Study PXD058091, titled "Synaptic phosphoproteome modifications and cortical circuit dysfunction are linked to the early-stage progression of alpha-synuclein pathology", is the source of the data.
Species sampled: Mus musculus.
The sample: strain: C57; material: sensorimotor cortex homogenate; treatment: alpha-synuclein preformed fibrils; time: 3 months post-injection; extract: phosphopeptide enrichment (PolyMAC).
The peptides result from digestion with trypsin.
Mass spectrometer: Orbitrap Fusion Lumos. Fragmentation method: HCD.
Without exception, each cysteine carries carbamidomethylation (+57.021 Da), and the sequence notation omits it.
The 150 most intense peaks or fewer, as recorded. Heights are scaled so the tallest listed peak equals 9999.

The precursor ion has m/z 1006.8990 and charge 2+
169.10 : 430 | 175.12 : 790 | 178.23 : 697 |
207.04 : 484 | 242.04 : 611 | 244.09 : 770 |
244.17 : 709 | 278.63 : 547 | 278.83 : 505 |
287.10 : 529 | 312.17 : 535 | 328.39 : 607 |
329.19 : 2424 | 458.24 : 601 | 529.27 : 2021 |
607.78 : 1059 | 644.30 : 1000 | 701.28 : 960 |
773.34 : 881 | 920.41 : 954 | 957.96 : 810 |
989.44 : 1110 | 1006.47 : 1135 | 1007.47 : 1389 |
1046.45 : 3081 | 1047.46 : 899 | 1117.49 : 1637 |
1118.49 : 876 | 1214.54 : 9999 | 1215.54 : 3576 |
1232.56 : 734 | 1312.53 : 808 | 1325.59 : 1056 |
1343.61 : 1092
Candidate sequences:
1. VDGGGGEEPAGS[Phospho]FEDAEGPR (high)
Modified residues: phosphorylation on S12 | Elemental formula: C79H118N23O37P | Theoretical neutral mass: 2011.7797 Da | Cleavages seen: 8 of 19 | From protein: Potassium/sodium hyperpolarization-activated cyclic nucleotide-gated channel 1 (Hcn1, O88704) | Taxon: Mus musculus | Residues the ladder does not order: V1-E8, P9-S12, G18-P19
Annotated peaks:
- y1, 175.12
- y3, 329.19
- y4, 458.24
- y5, 529.27
- y6, 644.30
- y7, 773.34
- y8, 920.41
- y12, 1312.53
- b8, 701.28
- y3-17, 312.17
- y9-98, 989.44
- y10-98, 1046.45
- y11-98, 1117.49
- y12-98, 1214.54
- y12-98^2, 607.78
- y13-98, 1343.61
- int(PA), 169.10
- int(GGE), 244.09
- y10-98+i, 1047.46
- y11-98+i, 1118.49
- y12-98+i, 1215.54